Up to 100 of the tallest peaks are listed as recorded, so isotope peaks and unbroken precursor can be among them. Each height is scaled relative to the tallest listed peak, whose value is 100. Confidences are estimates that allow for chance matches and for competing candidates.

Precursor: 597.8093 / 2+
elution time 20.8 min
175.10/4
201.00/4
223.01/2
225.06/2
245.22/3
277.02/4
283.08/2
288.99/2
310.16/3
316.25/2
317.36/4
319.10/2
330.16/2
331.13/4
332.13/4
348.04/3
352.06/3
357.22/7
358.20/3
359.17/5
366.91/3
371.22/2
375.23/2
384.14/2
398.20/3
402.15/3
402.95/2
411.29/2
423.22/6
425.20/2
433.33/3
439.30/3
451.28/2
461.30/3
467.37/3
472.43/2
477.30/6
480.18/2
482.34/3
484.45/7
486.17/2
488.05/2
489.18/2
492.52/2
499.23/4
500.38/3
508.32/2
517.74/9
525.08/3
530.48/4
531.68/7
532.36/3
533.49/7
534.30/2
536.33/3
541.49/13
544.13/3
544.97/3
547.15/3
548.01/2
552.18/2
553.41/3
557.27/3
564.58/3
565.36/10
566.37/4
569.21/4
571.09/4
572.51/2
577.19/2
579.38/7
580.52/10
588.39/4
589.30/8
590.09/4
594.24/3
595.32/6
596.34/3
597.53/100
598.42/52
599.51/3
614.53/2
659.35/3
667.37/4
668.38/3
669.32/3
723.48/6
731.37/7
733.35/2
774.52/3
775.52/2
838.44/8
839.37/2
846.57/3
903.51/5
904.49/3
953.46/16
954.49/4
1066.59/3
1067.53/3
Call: LKDDKYDAAR - near certain
Modified residues: none
Chemical formula: C51H83N15O18
Monoisotopic mass: 1193.6041 Da
Explained intensity: 16%
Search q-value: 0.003
Precursor neutral mass: 1193.604 Da
Annotated peaks:
175.10: y1
317.36: y3
357.22: b3
477.30: y8++
541.49: y9++
589.30: p-H2O++
595.32: y5
723.48: y6
838.44: y7
839.37: y7 13C
953.46: y8
954.49: y8 13C

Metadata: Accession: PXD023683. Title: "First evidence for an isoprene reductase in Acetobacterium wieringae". Sample conditions: organism: enrichment culture (Acetobacterium wieringae and Comamonas sp.); material: cells; medium: H2/bicarbonate minimal medium; treatment: isoprene; time: 10 days. The enzyme used for digestion was trypsin. Acquisition: HCD on Orbitrap Fusion Lumos. The fragment scans are low resolution (about ±0.5 m/z).